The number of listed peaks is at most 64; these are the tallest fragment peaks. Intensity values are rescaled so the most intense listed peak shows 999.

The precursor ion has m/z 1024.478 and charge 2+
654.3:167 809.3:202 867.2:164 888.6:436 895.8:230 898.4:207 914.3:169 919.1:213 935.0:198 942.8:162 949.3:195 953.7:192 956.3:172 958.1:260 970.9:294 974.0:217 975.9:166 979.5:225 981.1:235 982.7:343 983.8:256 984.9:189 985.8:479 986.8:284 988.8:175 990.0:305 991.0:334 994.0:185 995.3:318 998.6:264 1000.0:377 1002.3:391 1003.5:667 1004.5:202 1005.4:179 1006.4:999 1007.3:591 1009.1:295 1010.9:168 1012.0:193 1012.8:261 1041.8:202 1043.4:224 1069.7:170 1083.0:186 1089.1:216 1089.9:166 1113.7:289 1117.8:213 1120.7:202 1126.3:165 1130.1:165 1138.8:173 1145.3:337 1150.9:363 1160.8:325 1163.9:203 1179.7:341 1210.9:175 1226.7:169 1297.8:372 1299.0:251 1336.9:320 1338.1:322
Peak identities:
888.6 y9
898.4 b7
956.3 y17^2+
1003.5 y10
1004.5 y10 iso1
1150.9 y11
1160.8 b9
1297.8 y12
1299.0 y12 iso1
Candidates:
1) HEQENLFFDGANAELSAR (prob. 90%)
Elemental formula: C88H130N26O31
Explained intensity: 18%
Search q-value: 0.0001

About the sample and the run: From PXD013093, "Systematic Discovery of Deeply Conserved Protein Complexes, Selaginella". The sample analysed here came from Selaginella moellendorffii. Experimental condition: run type: fraction series; material: green tissue; extract: native protein extract, size exclusion chromatography; fraction: SEC fraction 26. The protease here was trypsin. The mass spectrometer used for acquisition was Orbitrap Fusion Lumos. Fragment m/z values are accurate only to about 0.5.